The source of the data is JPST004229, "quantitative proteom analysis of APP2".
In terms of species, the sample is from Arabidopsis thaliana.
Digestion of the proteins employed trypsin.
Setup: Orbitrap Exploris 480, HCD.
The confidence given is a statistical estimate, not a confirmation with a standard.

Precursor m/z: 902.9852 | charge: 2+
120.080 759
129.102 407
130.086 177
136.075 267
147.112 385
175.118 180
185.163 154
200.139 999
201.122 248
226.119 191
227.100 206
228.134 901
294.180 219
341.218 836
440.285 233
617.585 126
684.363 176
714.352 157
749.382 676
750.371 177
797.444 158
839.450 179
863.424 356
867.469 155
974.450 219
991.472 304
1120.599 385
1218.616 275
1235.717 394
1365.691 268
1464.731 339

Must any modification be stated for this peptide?
No, none to report.

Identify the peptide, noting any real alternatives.
NLIVFNLQNPQTEFK
ID confidence: confident

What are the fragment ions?
| m/z | ion |
|---|---|
| 200.14 | a2 |
| 228.13 | b2 |
| 341.22 | b3 |
| 120.08 | immonium F |
| 749.38 | y6 |
| 129.10 | y1-H2O |
| 147.11 | y1 |
| 863.42 | y7 |
| 1464.73 | y12 |
| 991.47 | y8 |
| 1218.62 | y10 |
| 1365.69 | y11 |
| 440.29 | b4 |
| 294.18 | y2 |
| 974.45 | y8-NH3 |
| 226.12 | int(PQ) |
| 130.09 | y1-NH3 |
| 684.36 | b6-NH3 |
| 797.44 | b7-NH3 |

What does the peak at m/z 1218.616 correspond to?
The signal at m/z 1218.616 corresponds to y10, namely the last 10 residues (NLQNPQTEFK), charge 1+.

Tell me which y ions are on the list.
y1, y2, y6, y7, y8, y10, y11 and y12.